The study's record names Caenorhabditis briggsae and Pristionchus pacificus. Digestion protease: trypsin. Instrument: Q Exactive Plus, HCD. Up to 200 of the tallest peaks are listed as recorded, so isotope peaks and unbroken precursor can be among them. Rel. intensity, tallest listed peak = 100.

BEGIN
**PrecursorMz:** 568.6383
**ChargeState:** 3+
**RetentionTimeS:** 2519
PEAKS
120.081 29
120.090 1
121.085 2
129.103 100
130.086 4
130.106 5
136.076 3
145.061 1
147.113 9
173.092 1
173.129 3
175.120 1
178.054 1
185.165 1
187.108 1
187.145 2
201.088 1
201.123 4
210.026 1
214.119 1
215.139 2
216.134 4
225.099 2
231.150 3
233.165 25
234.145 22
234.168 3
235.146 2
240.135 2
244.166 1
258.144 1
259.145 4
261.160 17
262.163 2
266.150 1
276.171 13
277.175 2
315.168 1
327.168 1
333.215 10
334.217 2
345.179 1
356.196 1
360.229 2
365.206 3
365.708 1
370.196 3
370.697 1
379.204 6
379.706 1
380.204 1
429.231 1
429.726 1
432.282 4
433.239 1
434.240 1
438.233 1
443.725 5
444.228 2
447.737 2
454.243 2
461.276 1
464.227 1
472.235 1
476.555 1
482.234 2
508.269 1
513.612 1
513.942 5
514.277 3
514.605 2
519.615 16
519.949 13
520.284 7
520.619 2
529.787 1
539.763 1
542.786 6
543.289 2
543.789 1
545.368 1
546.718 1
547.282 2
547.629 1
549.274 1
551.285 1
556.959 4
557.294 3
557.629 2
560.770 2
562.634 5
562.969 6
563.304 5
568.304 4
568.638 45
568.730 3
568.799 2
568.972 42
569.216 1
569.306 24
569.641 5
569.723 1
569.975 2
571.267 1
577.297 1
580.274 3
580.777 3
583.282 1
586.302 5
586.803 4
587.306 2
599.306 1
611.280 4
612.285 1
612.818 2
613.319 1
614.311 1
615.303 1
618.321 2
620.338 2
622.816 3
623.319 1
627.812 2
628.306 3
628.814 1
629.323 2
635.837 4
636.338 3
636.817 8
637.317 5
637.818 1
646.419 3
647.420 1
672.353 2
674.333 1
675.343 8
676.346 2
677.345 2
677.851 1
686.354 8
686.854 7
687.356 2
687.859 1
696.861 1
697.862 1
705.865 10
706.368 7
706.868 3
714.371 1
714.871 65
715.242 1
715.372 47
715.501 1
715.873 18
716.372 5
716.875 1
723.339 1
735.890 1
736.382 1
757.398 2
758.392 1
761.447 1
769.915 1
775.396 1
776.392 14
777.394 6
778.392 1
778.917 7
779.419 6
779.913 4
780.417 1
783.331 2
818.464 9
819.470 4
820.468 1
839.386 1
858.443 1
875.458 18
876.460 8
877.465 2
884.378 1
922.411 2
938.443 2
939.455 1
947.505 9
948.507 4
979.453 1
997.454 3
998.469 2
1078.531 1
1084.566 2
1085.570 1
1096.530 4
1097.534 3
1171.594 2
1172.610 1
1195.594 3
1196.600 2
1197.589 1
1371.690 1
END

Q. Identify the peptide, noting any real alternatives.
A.
1) FKGTVSHEGDTLVVSK (0.99)

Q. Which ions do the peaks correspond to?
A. 147.113 y1, 234.145 y2, 333.215 y3, 432.282 y4, 545.368 y5, 646.419 y6, 761.447 y7, 818.464 y8, 947.505 y9, 1084.566 y10, 542.786 y10²⁺, 1171.594 y11, 586.302 y11²⁺, 635.837 y12²⁺, 714.871 y14²⁺, 778.917 y15²⁺, 519.615 y15³⁺, 276.171 b2, 620.338 b6, 757.398 b7, 379.204 b7²⁺, 443.725 b8²⁺, 472.235 b9²⁺, 580.274 b11²⁺, 636.817 b12²⁺, 1371.690 b13, 686.354 b13²⁺, 735.890 b14²⁺, 129.103 y1-H2O, 130.086 y1-NH3, 216.134 y2-H2O, 577.297 y11-H2O²⁺, 705.865 y14-H2O²⁺, 769.915 y15-H2O²⁺, 259.145 b2-NH3, 370.196 b7-H2O²⁺, 571.267 b11-H2O²⁺, 627.812 b12-H2O²⁺, 628.306 b12-NH3²⁺, 562.634 parent-H2O³⁺, 568.638 parent³⁺, 173.129 int. TV-CO, 187.108 int. VS, 187.145 int. TL-CO, 201.123 int. TV, 215.139 int. TL, 225.099 int. SH, 240.135 int. GTV-H2O, 258.144 int. GTV, 345.179 int. GTVS, 120.081 Imm-F, 121.085 Imm-F M+1, 130.106 y1-H2O M+1, 235.146 y2 M+1, 277.175 b2 M+1, 334.217 y3 M+1, 370.697 b7-H2O²⁺ M+1, 379.706 b7²⁺ M+1, 380.204 b7²⁺ M+2, 444.228 b8²⁺ M+1, 519.949 y15³⁺ M+1, 520.284 y15³⁺ M+2, 520.619 y15³⁺ M+3, 543.289 y10²⁺ M+1, 543.789 y10²⁺ M+2, 562.969 parent-H2O³⁺ M+1, 563.304 parent-H2O³⁺ M+2, 568.972 parent³⁺ M+1, 569.306 parent³⁺ M+2, 569.641 parent³⁺ M+3, 580.777 b11²⁺ M+1, 586.803 y11²⁺ M+1, 587.306 y11²⁺ M+2, 636.338 y12²⁺ M+1, 637.317 b12²⁺ M+1, 637.818 b12²⁺ M+2, 647.420 y6 M+1, 686.854 b13²⁺ M+1, 687.356 b13²⁺ M+2, 687.859 b13²⁺ M+3, 706.368 y14-H2O²⁺ M+1, 706.868 y14-H2O²⁺ M+2, 715.372 y14²⁺ M+1, 715.873 y14²⁺ M+2, 716.372 y14²⁺ M+3, 779.419 y15²⁺ M+1, 819.470 y8 M+1, 820.468 y8 M+2, 948.507 y9 M+1, 1085.570 y10 M+1